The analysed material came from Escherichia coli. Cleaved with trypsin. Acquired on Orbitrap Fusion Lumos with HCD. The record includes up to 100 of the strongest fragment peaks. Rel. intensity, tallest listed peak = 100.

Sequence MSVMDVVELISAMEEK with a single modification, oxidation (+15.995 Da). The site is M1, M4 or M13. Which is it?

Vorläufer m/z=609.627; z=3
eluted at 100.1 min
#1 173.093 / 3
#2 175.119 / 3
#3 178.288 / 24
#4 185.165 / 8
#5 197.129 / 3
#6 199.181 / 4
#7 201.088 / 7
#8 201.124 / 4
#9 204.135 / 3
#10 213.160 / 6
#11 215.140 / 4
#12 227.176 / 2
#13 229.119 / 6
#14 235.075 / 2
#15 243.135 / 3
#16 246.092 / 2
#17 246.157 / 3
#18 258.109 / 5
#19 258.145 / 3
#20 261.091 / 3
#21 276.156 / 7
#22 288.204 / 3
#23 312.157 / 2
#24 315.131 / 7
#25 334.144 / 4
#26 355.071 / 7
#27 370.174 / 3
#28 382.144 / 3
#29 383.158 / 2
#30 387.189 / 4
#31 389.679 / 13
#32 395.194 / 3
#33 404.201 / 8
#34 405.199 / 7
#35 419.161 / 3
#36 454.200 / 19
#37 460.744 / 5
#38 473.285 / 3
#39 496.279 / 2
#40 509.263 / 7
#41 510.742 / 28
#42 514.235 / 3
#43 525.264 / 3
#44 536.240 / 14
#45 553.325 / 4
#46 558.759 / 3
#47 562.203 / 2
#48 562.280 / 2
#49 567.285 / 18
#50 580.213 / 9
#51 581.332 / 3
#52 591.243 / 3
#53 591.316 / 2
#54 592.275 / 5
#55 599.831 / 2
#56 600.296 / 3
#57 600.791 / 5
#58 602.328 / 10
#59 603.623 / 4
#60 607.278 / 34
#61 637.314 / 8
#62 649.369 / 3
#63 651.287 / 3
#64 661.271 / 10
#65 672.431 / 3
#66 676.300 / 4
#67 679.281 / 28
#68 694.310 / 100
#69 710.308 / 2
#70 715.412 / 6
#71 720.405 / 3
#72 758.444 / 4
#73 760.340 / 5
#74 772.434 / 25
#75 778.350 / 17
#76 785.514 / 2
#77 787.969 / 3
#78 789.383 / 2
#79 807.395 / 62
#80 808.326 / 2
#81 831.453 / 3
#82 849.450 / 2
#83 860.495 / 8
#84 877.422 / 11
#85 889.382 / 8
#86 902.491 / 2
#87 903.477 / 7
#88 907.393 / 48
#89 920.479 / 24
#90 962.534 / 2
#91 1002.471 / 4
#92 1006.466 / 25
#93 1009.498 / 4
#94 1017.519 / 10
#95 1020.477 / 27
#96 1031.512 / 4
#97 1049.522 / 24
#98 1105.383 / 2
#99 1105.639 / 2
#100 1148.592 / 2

Site = M1; peptide = M[Oxidation]SVMDVVELISAMEEK. b2 at 235.075 and b3 at 334.144: consistent with M1, not with M4. M1 fits y6 at 694.310, y7 at 807.395 and b8 at 907.393; the alternative, M13, fails to.

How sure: 98%
Peak annotations: y2 (276.156); y3 (405.199); y4 (536.240); y5 (607.278); y6 (694.310); y7 (807.395); y7++ (404.201); y8 (920.479); y8++ (460.744); y9 (1049.522); y9++ (525.264); y10 (1148.592); b2 (235.075); b3 (334.144); b5 (580.213); b6 (679.281); b7 (778.350); b8 (907.393); b9 (1020.477); y2-H2O (258.145); y3-H2O (387.189); y6-H2O (676.300); y7-H2O (789.383); y7-H2O++ (395.194); y9-H2O (1031.512); b5-H2O (562.203); b6-H2O (661.271); b7-H2O (760.340); b8-H2O (889.382); b9-H2O (1002.471); a6 (651.287); parent-H2O+++ (603.623); int(LI-CO) (199.181); int(IS) (201.124); int(EL-CO) (215.140); int(LI) (227.176); int(VE) (229.119); int(EL) (243.135); int(ME) (261.091); int(SAME) (419.161)